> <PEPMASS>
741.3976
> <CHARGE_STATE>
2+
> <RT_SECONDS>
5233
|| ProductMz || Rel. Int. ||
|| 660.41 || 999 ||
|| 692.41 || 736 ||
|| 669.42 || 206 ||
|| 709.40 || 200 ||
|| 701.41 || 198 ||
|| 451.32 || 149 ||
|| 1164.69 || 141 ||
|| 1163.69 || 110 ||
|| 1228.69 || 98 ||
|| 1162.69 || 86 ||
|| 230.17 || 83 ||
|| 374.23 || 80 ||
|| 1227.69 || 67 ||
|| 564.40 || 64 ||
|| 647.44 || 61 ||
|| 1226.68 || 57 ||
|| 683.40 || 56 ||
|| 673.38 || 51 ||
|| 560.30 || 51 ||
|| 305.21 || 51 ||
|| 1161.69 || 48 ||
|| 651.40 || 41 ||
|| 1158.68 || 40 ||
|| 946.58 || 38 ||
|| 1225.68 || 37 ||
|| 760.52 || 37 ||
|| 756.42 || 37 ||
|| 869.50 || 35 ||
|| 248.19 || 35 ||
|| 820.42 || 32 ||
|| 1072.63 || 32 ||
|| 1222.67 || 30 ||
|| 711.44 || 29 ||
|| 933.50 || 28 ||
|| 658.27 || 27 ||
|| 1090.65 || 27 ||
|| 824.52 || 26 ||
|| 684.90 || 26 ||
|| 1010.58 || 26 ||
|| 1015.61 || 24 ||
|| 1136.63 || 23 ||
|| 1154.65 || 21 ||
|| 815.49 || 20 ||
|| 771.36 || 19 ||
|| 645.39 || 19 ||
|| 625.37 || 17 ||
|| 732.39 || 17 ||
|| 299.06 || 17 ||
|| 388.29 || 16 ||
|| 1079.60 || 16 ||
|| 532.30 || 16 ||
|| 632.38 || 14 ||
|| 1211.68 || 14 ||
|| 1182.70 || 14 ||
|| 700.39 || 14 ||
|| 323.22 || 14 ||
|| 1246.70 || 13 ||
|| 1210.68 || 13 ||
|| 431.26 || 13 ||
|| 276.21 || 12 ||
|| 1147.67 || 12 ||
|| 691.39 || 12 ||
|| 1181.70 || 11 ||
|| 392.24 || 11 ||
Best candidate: (tmtpro)-S(ph)GELM(ox)IK(tmtpro) 95%
PTMs: a TMTpro tag on the N-terminus, phosphorylation on S1, oxidation on M5 and a TMTpro tag on K7
Elemental formula: C49[13C]14H111N10[15N]4O21PS
Explained intensity: 36%
Backbone bonds with an ion: 5 of 6
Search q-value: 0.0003
Observed mass: 1480.781 Da
Stretches of unproven order: G2-E3
Peak assignments: 305.21 tag ion, 431.26 b(2)-H3PO4, 451.32 y(1), 560.30 b(3)-H3PO4, 564.40 y(2), 647.44 y(3)-CH4SO, 658.27 b(3), 673.38 b(4)-H3PO4, 692.41 p-H3PO4++, 709.40 p-CH4SO++, 711.44 y(3), 732.39 p-H2O++, 760.52 y(4)-CH4SO, 771.36 b(4), 820.42 b(5)-H3PO4, 824.52 y(4), 933.50 b(6)-H3PO4, 946.58 y(6)-CH4SO, 1010.58 y(6)

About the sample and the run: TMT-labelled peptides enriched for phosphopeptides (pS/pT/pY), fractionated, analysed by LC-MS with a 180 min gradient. Experimental condition: fraction: 6. Digestion enzyme: trypsin. Acquired with HCD fragmentation.